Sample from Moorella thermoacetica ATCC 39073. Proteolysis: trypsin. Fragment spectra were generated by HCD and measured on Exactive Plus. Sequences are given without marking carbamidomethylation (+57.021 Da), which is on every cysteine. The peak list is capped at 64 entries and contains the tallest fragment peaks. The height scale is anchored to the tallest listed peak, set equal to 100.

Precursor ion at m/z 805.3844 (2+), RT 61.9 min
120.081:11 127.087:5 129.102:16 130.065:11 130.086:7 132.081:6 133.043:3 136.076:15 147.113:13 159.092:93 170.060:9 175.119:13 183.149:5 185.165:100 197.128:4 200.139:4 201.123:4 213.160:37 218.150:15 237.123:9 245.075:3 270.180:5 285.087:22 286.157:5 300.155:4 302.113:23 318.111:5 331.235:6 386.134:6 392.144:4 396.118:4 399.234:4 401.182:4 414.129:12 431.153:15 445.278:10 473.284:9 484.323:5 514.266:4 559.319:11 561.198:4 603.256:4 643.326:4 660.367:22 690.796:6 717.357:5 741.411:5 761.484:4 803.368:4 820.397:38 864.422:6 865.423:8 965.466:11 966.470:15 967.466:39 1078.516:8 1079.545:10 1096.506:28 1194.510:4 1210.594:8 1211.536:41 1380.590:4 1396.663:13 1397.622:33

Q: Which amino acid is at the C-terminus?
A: Lysine, i.e. K.

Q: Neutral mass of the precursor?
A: That works out to 1608.754 Da: (m/z − 1.00728) × 2.

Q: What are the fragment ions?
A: y1+ (147.113), y2+ (218.150), y3+ (331.235), y4+ (445.278), y5+ (559.319), y6+ (660.367), y7+ (820.397), y8+ (967.466), y9+ (1096.506), y10+ (1211.536), y11+ (1397.622), b2+ (213.160), b3+ (399.234), b4+ (514.266), y1-H2O+ (129.102), y1-NH3+ (130.086), y2-H2O+ (200.139), y2-NH3+ (201.123), y7-NH3+ (803.368), y10-NH3+ (1194.510), y11-NH3+ (1380.590), y11-NH3++ (690.796), a2+ (185.165), internal DE (245.075), internal VW (286.157), internal WD (302.113), internal DEF (392.144), internal VWD (401.182), internal WDE (431.153), immonium F (120.081), immonium C(cam) (133.043), immonium W (159.092)

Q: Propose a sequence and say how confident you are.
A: LVWDEFCTNNLAK
Confidence: very strong
Other possibilities: nothing close

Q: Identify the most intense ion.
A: Assignment for m/z 185.165: a2+, i.e. the first 2 residues (LV), charge 1+, minus CO.